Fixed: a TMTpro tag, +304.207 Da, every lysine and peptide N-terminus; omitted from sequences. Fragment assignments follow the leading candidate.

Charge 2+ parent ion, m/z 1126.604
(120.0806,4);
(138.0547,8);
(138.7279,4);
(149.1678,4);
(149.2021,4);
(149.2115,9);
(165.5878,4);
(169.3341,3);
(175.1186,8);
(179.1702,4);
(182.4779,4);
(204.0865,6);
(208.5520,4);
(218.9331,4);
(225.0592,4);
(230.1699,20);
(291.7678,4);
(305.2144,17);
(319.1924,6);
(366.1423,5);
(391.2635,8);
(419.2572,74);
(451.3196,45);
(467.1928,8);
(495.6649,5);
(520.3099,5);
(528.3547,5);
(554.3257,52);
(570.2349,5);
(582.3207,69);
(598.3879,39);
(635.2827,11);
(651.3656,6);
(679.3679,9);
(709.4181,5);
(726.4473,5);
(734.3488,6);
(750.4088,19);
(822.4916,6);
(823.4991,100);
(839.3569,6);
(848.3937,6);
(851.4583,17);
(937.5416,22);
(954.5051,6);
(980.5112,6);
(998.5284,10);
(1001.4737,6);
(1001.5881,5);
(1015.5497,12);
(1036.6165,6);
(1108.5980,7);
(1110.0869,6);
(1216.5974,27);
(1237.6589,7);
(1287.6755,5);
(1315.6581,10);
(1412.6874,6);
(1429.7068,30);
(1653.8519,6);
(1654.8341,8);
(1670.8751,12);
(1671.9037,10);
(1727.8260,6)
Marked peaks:
| m/z | ion |
|---|---|
| 451.3196 | y1 |
| 598.3879 | y2 |
| 726.4473 | y3 |
| 823.4991 | y4 |
| 937.5416 | y5 |
| 1036.6165 | y6 |
| 1670.8751 | y11 |
| 419.2572 | b1 |
| 582.3207 | b2 |
| 679.3679 | b3 |
| 750.4088 | b4 |
| 851.4583 | b5 |
| 998.5284 | b6 |
| 1216.5974 | b7 |
| 1315.6581 | b8 |
| 1429.7068 | b9 |
| 709.4181 | y3-NH3 |
| 1237.6589 | y7-NH3 |
| 1653.8519 | y11-NH3 |
| 980.5112 | b6-H2O |
| 1412.6874 | b9-NH3 |
| 391.2635 | a1 |
| 554.3257 | a2 |
| 1287.6755 | a8 |
| 366.1423 | internal FW(diox) |
| 467.1928 | internal TFW(diox) |
| 635.2827 | internal PATFW(diox) |
| 734.3488 | internal PATFW(diox)V |
| 120.0806 | F immonium |
| 305.2144 | intact tag |
Proposed sequence: NYPATFW(diox)VNPQFK
Match probability: 0.90
PTMs: dioxidation on W7; Chemical formula: C95[13C]14H156N20[15N]4O27; Intensity explained: 75%; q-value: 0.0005; Source protein: Calpain-1 catalytic subunit (Capn1, O35350); Position in protein: 386-398; Observed mass: 2251.193 Da; Order not fixed by the main ion series: none

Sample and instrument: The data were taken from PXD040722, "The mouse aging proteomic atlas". Sample from Mus musculus. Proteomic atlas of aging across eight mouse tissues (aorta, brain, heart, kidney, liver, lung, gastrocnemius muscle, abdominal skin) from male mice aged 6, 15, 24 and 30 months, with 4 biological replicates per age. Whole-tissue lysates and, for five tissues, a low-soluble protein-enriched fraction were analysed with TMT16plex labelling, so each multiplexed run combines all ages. Protein digestion was performed with trypsin. Mass spectrometer: Orbitrap Fusion Lumos.